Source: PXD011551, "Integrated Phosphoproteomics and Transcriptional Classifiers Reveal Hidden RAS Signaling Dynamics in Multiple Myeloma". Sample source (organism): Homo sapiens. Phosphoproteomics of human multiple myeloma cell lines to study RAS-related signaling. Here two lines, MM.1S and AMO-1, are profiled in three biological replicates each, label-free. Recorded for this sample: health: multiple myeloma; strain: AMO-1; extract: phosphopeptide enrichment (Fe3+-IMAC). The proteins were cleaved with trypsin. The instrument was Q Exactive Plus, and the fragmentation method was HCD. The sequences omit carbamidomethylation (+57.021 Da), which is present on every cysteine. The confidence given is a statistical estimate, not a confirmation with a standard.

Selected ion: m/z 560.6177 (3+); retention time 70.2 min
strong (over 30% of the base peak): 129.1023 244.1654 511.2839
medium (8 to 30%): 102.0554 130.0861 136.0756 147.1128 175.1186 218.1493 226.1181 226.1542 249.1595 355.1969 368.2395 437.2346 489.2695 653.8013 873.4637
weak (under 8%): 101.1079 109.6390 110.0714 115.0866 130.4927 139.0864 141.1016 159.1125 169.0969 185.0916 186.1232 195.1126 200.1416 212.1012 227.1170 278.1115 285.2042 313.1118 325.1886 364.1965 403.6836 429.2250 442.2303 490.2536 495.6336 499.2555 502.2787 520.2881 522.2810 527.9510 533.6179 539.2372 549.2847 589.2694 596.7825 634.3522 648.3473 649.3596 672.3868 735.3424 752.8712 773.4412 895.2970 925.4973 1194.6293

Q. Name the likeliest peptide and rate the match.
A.
* KRT(+79.97)PNETTSVLEPK (98%)

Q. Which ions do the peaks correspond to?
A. 129.10 (y1-H2O), 244.17 (y2), 147.11 (y1), 368.24 (b3-H3PO4), 226.15 (y2-H2O), 130.09 (y1-NH3), 355.20 (y3-H2O), 102.06 (imm. E), 672.39 (y6), 403.68 (b6++), 773.44 (y7), 101.11 (a1), 589.27 (b10-NH3++), 499.26 (b9-H3PO4++), 285.20 (b2), 539.24 (b9-H2O++)

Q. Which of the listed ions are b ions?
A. b2 and b6.

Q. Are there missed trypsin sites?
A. 2 missed: after K1 and R2.

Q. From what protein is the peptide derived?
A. Arginine/serine-rich protein PNISR (PNISR, Q8TF01), residues 483 to 496.